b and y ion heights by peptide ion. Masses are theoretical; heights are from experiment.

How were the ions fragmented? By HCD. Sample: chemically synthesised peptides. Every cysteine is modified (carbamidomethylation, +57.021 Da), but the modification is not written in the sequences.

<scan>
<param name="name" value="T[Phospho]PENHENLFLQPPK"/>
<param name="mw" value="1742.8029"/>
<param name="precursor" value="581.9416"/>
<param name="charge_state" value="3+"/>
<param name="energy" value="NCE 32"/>
<mass_to_charge>147.1128 171.1128 244.1656 291.6841 341.2183 469.2769 582.3610 611.8326 668.8541 729.4294 733.3754 781.9017 842.5134 956.5564 1085.5990</mass_to_charge>
<RelativeIntensity>0.09 0.02 0.23 0.02 1.00 0.06 0.18 0.05 0.07 0.25 0.06 0.44 0.06 0.06 0.05</RelativeIntensity>
<ion>"y1" "y3++" "y2" "y5++" "y3" "y4" "y5" "y10++" "y11++" "y6" "y12++" "y13++" "y7" "y8" "y9"</ion>
</scan>

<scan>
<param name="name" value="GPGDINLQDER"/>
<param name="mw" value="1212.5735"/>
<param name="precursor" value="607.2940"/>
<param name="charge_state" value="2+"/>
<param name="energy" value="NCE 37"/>
<mass_to_charge>155.0815 175.1190 212.1030 304.1616 327.1299 419.1885 440.2140 547.2471 554.2569 578.7833 660.3311 774.3741 887.4581 1002.4850 1059.5065</mass_to_charge>
<RelativeIntensity>0.39 0.28 0.21 1.00 0.46 0.13 0.06 0.24 0.01 0.05 0.32 0.71 0.43 0.15 0.46</RelativeIntensity>
<ion>"b2" "y1" "b3" "y2" "b4" "y3" "b5" "y4" "b6" "y10++" "y5" "y6" "y7" "y8" "y9"</ion>
</scan>

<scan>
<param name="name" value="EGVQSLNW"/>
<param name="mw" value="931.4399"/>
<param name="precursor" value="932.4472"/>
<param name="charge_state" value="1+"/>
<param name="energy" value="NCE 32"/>
<mass_to_charge>187.0713 205.0972 286.1397 319.1401 414.1983 432.2242 501.2303 519.2562 614.3144 647.3148 728.3574</mass_to_charge>
<RelativeIntensity>0.80 0.18 0.65 1.00 0.69 0.11 0.66 0.08 0.21 0.13 0.14</RelativeIntensity>
<ion>"b2" "y1" "b3" "y2" "b4" "y3" "b5" "y4" "b6" "y5" "b7"</ion>
</scan>

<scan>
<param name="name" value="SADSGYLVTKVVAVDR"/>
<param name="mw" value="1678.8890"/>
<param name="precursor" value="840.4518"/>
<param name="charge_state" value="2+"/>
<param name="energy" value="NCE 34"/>
<mass_to_charge>159.0764 175.1190 274.1034 290.1459 361.1354 389.2143 418.1569 460.2514 493.8033 550.3453 559.3198 581.2202 631.8770 658.3882 660.3877 694.3043 703.9037 761.4172 786.4832 793.3727 887.5309 986.5993 1099.6833 1262.7467 1319.7682 1406.8002</mass_to_charge>
<RelativeIntensity>0.15 0.46 0.20 0.06 0.06 0.06 0.13 0.21 0.05 0.11 0.27 0.18 0.06 0.37 0.04 0.11 0.07 0.06 0.33 0.04 1.00 0.83 0.50 0.11 0.15 0.06</RelativeIntensity>
<ion>"b2" "y1" "b3" "y2" "b4" "y3" "b5" "y4" "y9++" "y10++" "y5" "b6" "y11++" "y6" "y12++" "b7" "y13++" "y14++" "y7" "b8" "y8" "y9" "y10" "y11" "y12" "y13"</ion>
</scan>

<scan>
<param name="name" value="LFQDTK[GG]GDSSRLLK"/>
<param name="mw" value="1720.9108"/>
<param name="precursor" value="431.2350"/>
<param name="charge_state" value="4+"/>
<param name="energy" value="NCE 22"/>
<mass_to_charge>147.1128 261.1598 352.2267 373.2156 389.2183 406.8982 409.7402 438.2509 445.2405 487.9267 504.2453 525.9424 536.9495 559.3198 605.2930 609.8437 667.3572 731.3864 731.8679</mass_to_charge>
<RelativeIntensity>0.05 0.20 0.13 0.09 0.04 0.23 0.03 0.62 0.10 0.32 0.09 0.04 1.00 0.09 0.02 0.05 0.31 0.06 0.06</RelativeIntensity>
<ion>"y1" "b2" "y6++" "y9+++" "b3" "y10+++" "y7++" "y8++" "y11+++" "y12+++" "b4" "b13+++" "y13+++" "y9++" "b5" "y10++" "y11++" "y12++" "b12++"</ion>
</scan>

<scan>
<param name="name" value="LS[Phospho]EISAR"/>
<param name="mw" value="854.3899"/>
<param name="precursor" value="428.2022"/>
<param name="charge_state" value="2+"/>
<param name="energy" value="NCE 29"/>
<mass_to_charge>175.1190 223.6397 246.1561 281.0897 333.1881 446.2722 575.3148 742.3131</mass_to_charge>
<RelativeIntensity>0.24 0.05 0.11 0.07 1.00 0.92 0.55 0.22</RelativeIntensity>
<ion>"y1" "y4++" "y2" "b2" "y3" "y4" "y5" "y6"</ion>
</scan>

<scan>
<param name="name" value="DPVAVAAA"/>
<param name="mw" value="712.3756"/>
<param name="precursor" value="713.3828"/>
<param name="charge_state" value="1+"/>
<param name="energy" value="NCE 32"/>
<mass_to_charge>161.0921 213.0870 232.1292 312.1554 331.1976 383.1925 402.2347 482.2609 553.2980 624.3351</mass_to_charge>
<RelativeIntensity>0.03 0.06 0.04 0.33 0.03 1.00 0.02 0.69 0.60 0.32</RelativeIntensity>
<ion>"y2" "b2" "y3" "b3" "y4" "b4" "y5" "b5" "b6" "b7"</ion>
</scan>

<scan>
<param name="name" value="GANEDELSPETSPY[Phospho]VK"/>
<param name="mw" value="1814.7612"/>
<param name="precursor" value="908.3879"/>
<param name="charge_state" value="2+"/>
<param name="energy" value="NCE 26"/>
<mass_to_charge>129.0659 147.1128 243.1088 246.1812 372.1514 487.1783 489.2109 586.2637 616.2209 673.2957 729.3050 774.3433 816.3370 844.3586 903.3859 1000.4387 1042.4324 1087.4707 1143.4800 1200.5548 1230.5121 1329.5974 1444.6244 1573.6669</mass_to_charge>
<RelativeIntensity>0.02 0.04 0.04 0.03 0.06 0.07 0.02 0.35 0.08 0.20 0.14 0.11 0.22 0.03 0.05 1.00 0.02 0.64 0.03 0.22 0.04 0.05 0.10 0.01</RelativeIntensity>
<ion>"b2" "y1" "b3" "y2" "b4" "b5" "y3" "y4" "b6" "y5" "b7" "y6" "b8" "y14++" "y7" "y8" "b10" "y9" "b11" "y10" "b12" "y11" "y12" "y13"</ion>
</scan>

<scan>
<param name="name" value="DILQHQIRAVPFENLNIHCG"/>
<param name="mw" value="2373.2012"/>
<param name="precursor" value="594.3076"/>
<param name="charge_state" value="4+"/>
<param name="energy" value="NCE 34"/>
<mass_to_charge>187.0681 229.1183 236.0699 342.2024 357.1736 373.1289 392.2279 470.2609 486.2129 502.7854 538.3040 587.8382 592.3248 600.2559 607.3198 636.3646 709.8988 713.3399 735.3784 774.4201 827.3829 831.4415 848.4625 1004.5636 1174.6691</mass_to_charge>
<RelativeIntensity>0.07 0.14 0.11 0.05 0.04 0.32 0.01 0.02 0.12 0.09 0.40 1.00 0.02 0.21 0.02 0.14 0.19 0.07 0.02 0.16 0.05 0.13 0.02 0.02 0.09</RelativeIntensity>
<ion>"y3++" "b2" "y2" "b3" "y6++" "y3" "b10+++" "b4" "y4" "b8++" "b9++" "b10++" "b15+++" "y5" "b5" "b11++" "b12++" "y6" "b6" "b13++" "y7" "b14++" "b7" "b8" "b10"</ion>
</scan>

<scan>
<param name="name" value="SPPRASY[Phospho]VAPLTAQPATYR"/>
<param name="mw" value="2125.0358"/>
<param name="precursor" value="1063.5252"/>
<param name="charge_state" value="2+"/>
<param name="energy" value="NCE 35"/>
<mass_to_charge>175.1190 185.0921 338.1823 438.2459 509.2831 607.3198 735.3784 806.4155 907.4632 922.9564 971.4828 1009.4503 1020.0092 1117.6000 1188.6372 1287.7056 1519.7305</mass_to_charge>
<RelativeIntensity>0.39 0.08 0.08 0.23 0.09 0.50 0.10 0.11 0.21 0.12 1.00 0.24 0.09 0.62 0.34 0.19 0.11</RelativeIntensity>
<ion>"y1" "b2" "y2" "b4" "b5" "y5" "y6" "y7" "y8" "y16++" "y17++" "b9" "y18++" "y10" "y11" "y12" "b14"</ion>
</scan>